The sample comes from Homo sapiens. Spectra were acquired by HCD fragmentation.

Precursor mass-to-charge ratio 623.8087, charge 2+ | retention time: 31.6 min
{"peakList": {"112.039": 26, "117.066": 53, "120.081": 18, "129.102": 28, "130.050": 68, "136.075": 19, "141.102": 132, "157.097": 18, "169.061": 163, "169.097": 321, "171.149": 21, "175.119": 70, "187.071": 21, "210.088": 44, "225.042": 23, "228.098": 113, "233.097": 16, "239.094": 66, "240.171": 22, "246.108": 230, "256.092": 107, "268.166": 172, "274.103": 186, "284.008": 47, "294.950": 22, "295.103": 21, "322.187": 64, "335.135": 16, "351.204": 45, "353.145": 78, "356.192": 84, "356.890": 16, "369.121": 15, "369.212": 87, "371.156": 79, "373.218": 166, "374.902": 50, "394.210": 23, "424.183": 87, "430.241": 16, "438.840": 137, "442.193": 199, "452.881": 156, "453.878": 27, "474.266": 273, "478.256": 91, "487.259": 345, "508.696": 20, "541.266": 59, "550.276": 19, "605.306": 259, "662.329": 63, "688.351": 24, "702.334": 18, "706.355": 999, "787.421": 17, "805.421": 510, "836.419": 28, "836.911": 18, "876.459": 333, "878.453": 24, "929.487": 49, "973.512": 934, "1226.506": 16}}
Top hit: [+42.0106]-SGSPAVTMTPTR (99%)
Modified residues: acetylation on the N-terminus
Theoretical neutral mass: 1245.6023 Da
Precursor mass error: +0.4 ppm
Matched intensity: 82%
Observed mass: 1245.603 Da
Residues the ladder does not order: P10-T11
Peak identities: 130.050 -> b1; 141.102 -> internal PA-CO; 169.061 -> b2-H2O; 169.097 -> internal PA; 175.119 -> y1; 187.071 -> b2; 233.097 -> internal TM; 246.108 -> a3; 256.092 -> b3-H2O; 268.166 -> internal PAV; 274.103 -> b3; 353.145 -> b4-H2O; 356.192 -> y3-NH3; 369.212 -> internal PAVT; 371.156 -> b4; 373.218 -> y3; 394.210 -> y7-H2O++; 424.183 -> b5-H2O; 442.193 -> b5; 474.266 -> y4; 478.256 -> y9-H2O++; 487.259 -> y9++; 541.266 -> b6; 550.276 -> y11-H2O++; 605.306 -> y5; 706.355 -> y6; 805.421 -> y7; 876.459 -> y8; 973.512 -> y9